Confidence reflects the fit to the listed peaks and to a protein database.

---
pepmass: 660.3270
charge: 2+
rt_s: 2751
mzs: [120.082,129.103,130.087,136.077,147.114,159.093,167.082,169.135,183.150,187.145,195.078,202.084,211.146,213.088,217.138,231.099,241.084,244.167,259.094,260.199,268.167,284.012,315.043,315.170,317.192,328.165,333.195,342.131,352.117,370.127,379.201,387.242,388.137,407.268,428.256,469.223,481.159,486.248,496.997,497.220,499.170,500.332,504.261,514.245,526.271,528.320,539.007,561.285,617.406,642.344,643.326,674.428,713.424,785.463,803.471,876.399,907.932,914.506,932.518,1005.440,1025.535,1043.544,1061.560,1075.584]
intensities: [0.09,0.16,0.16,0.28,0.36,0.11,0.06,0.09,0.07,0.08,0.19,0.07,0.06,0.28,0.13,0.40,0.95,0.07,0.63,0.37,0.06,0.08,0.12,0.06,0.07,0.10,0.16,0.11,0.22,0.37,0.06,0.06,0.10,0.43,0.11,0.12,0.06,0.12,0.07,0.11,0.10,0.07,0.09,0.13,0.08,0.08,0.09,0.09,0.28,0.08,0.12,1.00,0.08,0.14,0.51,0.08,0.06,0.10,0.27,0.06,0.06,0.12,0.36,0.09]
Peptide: EEEEEGPLFLK
Confidence in the match: 99%
Mods: none
Error: +7.7 ppm
Bond coverage: 8 of 10
Protein's organism: Homo sapiens
Residues whose order the peaks leave open: P7-L8
What each peak is: 120.08 immonium F, 129.10 y1-H2O, 130.09 y1-NH3, 147.11 y1, 183.15 internal PL-CO, 211.15 internal PL, 231.10 a2, 241.08 b2-H2O, 259.09 b2, 260.20 y2, 268.17 internal GPL, 370.13 b3-H2O, 388.14 b3, 407.27 y3, 499.17 b4-H2O, 617.41 y5, 674.43 y6, 785.46 y7-H2O, 803.47 y7, 914.51 y8-H2O, 932.52 y8, 1043.54 y9-H2O, 1061.56 y9

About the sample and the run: Organism(s): Homo sapiens. Note that fragmentation was by HCD.